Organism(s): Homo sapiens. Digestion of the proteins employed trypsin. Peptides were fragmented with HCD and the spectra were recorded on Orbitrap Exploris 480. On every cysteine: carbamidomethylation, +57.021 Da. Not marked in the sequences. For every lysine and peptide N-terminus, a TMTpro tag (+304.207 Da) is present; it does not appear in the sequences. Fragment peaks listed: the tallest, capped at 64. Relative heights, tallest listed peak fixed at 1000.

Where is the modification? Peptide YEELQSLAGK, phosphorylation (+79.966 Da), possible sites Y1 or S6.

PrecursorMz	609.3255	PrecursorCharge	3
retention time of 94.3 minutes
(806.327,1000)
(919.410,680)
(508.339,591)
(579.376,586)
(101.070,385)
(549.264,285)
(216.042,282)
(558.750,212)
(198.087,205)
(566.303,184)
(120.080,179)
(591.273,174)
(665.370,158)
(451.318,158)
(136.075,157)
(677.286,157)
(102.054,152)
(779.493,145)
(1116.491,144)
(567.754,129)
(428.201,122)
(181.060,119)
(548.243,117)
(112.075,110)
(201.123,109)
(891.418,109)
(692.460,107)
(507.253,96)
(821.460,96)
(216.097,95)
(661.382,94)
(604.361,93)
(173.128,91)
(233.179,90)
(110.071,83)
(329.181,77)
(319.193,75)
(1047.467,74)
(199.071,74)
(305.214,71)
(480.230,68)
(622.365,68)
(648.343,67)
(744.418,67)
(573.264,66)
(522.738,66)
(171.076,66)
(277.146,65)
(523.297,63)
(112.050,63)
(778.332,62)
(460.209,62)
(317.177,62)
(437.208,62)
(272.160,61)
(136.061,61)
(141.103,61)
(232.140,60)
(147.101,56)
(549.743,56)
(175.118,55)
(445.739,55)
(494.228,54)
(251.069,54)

Assigned site Y1: Y[Phospho]EELQSLAGK. Y1, not S6, is consistent with b2 at 677.286, b3 at 806.327 and b4 at 919.410.

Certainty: firm, 99%
What each peak is:
101.070 → immonium Q
102.054 → immonium E
136.075 → immonium Y
173.128 → int SL-CO
198.087 → int QS-H2O
201.123 → int SL
216.042 → immonium Y(ph)
216.097 → int QS
272.160 → int SLA
305.214 → cleaved tag
329.181 → int LQS
451.318 → y1
508.339 → y2
548.243 → b1
579.376 → y3
677.286 → b2
692.460 → y4
778.332 → a3
779.493 → y5
806.327 → b3
891.418 → a4
919.410 → b4
1047.467 → b5
1116.491 → b6-H2O